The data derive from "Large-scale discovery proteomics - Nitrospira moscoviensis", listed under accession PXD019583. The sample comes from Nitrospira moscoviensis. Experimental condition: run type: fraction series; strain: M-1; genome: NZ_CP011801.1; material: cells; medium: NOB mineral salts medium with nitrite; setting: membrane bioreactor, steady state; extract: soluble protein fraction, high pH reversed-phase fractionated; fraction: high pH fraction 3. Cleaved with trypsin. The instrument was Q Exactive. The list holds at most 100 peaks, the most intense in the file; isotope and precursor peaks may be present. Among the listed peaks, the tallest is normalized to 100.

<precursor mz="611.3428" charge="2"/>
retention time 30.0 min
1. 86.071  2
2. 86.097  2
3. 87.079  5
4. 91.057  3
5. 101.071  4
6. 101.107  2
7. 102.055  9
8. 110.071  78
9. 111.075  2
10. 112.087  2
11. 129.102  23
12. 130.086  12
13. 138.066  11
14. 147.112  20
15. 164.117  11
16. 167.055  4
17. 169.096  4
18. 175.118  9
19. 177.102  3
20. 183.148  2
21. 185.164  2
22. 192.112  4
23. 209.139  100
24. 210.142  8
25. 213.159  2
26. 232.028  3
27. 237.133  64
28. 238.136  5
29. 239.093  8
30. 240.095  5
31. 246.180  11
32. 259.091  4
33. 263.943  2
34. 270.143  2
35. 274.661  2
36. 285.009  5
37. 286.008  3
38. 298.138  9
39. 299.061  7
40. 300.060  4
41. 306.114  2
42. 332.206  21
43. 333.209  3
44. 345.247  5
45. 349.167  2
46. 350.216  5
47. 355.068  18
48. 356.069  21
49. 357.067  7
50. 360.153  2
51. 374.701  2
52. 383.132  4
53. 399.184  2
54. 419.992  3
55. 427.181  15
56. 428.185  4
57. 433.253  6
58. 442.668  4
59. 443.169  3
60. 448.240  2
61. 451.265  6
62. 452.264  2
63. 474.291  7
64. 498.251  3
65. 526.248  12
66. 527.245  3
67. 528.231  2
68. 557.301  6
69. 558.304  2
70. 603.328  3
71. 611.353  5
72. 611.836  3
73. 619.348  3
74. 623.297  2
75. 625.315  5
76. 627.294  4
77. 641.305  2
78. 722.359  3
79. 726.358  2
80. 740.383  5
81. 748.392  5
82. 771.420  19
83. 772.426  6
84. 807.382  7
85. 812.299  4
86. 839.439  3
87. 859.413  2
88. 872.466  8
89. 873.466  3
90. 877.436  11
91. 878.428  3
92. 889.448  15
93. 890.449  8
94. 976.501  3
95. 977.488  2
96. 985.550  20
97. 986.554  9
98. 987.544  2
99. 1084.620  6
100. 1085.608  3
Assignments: y_1 = 147.112 | y_2 = 246.180 | y_3 = 345.247 | y_4 = 474.291 | y_5 = 603.328 | y_7 = 771.420 | y_8 = 872.466 | y_9 = 985.550 | y_10 = 1084.620 | b_2 = 237.133 | b_3 = 350.216 | b_4 = 451.265 | b_5++ = 274.661 | b_6 = 619.348 | b_7 = 748.392 | b_7++ = 374.701 | b_8 = 877.436 | b_9 = 976.501 | y_1-H2O = 129.102 | y_1-NH3 = 130.086 | b_3-H2O = 332.206 | b_4-H2O = 433.253 | a_2 = 209.139 | int(PA) = 169.096 | int(VL-CO) = 185.164 | int(VL) = 213.159 | int(EE) = 259.091 | int(TPA) = 270.143 | int(PAE) = 298.138 | int(TPAE) = 399.184 | int(PAEE) = 427.181 | int(PAEEV) = 526.248 | int(PAEEVV) = 625.315 | immonium L/I = 86.097 | immonium K = 101.107 | immonium E = 102.055 | immonium H = 110.071 | immonium H M+1 = 111.075 | a_2 M+1 = 210.142 | b_2 M+1 = 238.136 | b_3-H2O M+1 = 333.209 | int(PAEE) M+1 = 428.185 | y_7 M+1 = 772.426 | y_8 M+1 = 873.466 | y_9 M+1 = 986.554
Likeliest peptide: HVLTPAEEVVK
Estimated probability: 99%
Modified residues: none | Intensity explained: 68% | Protein match: DUF465 domain-containing protein (NITMOv2_1470, A0A0K2GBD3) | Position in protein: 39-49